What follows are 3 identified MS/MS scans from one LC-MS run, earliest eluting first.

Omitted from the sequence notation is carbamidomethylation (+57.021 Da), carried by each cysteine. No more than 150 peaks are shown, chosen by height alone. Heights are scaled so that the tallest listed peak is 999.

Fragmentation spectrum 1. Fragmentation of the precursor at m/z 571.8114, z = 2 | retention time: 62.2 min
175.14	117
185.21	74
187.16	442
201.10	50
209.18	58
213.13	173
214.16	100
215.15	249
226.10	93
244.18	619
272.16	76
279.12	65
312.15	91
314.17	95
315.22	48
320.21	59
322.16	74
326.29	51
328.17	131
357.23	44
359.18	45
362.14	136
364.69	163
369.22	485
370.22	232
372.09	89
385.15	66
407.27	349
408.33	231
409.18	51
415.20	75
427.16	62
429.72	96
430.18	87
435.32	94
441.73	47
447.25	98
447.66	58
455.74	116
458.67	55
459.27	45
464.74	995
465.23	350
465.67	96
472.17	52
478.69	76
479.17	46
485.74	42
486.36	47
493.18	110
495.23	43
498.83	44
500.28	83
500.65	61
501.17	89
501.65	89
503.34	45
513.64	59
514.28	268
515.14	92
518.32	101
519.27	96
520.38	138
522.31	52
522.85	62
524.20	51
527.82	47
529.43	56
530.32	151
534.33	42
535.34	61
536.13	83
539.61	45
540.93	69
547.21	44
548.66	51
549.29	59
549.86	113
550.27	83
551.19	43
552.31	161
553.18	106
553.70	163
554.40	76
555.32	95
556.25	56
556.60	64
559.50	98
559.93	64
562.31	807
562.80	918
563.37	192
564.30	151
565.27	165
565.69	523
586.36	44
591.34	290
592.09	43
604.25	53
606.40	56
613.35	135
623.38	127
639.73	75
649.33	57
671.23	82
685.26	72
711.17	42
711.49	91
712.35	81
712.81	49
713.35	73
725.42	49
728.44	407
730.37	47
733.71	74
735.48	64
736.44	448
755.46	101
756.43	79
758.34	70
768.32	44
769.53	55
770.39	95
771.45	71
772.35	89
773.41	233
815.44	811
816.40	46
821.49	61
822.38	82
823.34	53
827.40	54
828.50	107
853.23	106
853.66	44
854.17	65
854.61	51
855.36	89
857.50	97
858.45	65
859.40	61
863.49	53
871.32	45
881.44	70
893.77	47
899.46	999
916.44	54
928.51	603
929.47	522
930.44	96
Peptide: DVLSHALYPK (very strong)
PTMs: none; Mass error: -4.3 ppm; Intensity explained: 40%; Organism: Prymnesium parvum; Measured neutral mass: 1141.608 Da
Peak labels:
mz,ion
187.16,a2
215.15,b2
244.18,y2
328.17,b3
364.69,y6²⁺
407.27,y3
415.20,b4
464.74,y8²⁺
503.34,y4-NH3
514.28,y9²⁺
520.38,y4
534.33,b5-H2O
552.31,b5
562.80,precursor-H2O²⁺
591.34,y5
623.38,b6
728.44,y6
736.44,b7
815.44,y7
816.40,y7 M+1
881.44,b8-H2O
899.46,b8
928.51,y8

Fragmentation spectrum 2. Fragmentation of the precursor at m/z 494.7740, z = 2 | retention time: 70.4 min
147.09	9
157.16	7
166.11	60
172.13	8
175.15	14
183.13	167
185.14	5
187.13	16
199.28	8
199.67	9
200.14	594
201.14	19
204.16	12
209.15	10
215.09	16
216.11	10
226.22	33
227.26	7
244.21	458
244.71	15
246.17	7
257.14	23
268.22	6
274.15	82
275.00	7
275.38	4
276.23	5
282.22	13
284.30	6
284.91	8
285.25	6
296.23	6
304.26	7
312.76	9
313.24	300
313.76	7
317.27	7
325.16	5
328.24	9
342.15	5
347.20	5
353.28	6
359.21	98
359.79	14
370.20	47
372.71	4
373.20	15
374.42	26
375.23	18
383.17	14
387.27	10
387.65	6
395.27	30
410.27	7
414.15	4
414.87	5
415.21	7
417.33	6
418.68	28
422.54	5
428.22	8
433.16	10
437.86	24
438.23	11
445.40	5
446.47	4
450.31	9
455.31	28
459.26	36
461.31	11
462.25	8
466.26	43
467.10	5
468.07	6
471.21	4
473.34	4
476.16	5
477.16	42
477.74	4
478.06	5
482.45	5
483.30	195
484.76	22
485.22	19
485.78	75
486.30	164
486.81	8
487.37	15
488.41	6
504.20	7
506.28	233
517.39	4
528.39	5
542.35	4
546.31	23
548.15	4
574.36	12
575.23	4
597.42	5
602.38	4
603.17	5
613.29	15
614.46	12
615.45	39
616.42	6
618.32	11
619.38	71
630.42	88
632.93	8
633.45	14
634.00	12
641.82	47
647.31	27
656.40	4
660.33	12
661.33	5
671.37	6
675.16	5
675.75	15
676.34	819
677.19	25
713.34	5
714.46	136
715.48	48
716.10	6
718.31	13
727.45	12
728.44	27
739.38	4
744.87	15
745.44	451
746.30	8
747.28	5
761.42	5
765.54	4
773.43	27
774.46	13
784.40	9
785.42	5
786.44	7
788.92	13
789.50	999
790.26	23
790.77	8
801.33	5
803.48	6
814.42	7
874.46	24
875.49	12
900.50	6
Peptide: AQIGIFDPK (very strong)
PTMs: none; Mass error: -5.5 ppm; Intensity explained: 73%; Organism: Prymnesium parvum; Measured neutral mass: 987.533 Da
Peak labels:
mz,ion
183.13,b2-NH3
200.14,b2
226.22,y2-H2O
244.21,y2
313.24,b3
359.21,y3
370.20,b4
395.27,y7²⁺
455.31,a5
459.26,y8²⁺
466.26,b5-NH3
467.10,b5-NH3 M+1
483.30,b5
485.78,precursor-H2O²⁺
506.28,y4
619.38,y5
630.42,b6
676.34,y6
677.19,y6 M+1
728.44,b7-NH3
745.44,b7
746.30,b7 M+1
789.50,y7

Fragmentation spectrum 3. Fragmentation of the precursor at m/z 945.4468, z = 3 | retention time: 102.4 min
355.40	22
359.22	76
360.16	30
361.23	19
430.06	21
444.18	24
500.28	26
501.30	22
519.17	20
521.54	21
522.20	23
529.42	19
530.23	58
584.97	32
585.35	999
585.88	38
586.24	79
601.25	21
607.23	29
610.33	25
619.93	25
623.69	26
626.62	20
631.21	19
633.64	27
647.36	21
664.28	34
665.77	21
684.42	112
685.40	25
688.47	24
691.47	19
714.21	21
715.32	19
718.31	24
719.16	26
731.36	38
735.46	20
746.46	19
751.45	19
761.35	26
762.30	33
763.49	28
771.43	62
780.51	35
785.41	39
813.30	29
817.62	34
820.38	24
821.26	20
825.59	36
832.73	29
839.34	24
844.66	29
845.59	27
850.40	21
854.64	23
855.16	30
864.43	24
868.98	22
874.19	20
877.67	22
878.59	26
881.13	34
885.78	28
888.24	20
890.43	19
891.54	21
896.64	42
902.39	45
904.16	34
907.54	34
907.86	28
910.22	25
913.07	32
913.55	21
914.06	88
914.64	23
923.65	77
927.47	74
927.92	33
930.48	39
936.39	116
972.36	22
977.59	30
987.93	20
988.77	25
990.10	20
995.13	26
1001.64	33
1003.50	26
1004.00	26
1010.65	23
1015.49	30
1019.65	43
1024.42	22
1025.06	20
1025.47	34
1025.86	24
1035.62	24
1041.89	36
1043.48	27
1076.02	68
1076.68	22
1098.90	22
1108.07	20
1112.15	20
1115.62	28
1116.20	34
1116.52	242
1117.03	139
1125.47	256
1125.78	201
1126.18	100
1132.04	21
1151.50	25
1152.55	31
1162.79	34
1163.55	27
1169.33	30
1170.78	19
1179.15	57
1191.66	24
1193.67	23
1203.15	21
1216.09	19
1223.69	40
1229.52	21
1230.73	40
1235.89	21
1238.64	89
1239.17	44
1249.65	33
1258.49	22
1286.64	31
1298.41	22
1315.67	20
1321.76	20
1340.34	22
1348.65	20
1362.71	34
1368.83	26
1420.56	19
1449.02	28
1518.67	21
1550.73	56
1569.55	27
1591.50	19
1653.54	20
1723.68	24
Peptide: LGEVEAAKEEYEAMLQEETVPEPSR (strong)
PTMs: none; Mass error: -5.0 ppm; Intensity explained: 32%; Organism: Prymnesium parvum; Measured neutral mass: 2833.319 Da
Peak labels:
mz,ion
359.22,y3
585.35,y5
684.42,y6
685.40,y6 M+1
785.41,y7
927.47,b9
1043.48,y9
1116.52,b20-H2O²⁺
1125.47,b20²⁺
1238.64,b22²⁺
1348.65,b12
1550.73,b14

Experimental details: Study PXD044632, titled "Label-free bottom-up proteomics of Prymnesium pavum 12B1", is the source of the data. organism=Prymnesium parvum. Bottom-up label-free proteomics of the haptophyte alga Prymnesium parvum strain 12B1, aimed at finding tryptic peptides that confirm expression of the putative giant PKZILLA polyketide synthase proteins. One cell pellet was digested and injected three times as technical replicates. Conditions of this sample: strain: 12B1; material: lyophilized cell pellet; extract: tryptic peptides (urea/SDS lysate). Protease: trypsin. Fragmentation was carried out by CID, with Orbitrap Fusion as the instrument. Low-resolution MS/MS; allow 0.5 m/z on fragment masses.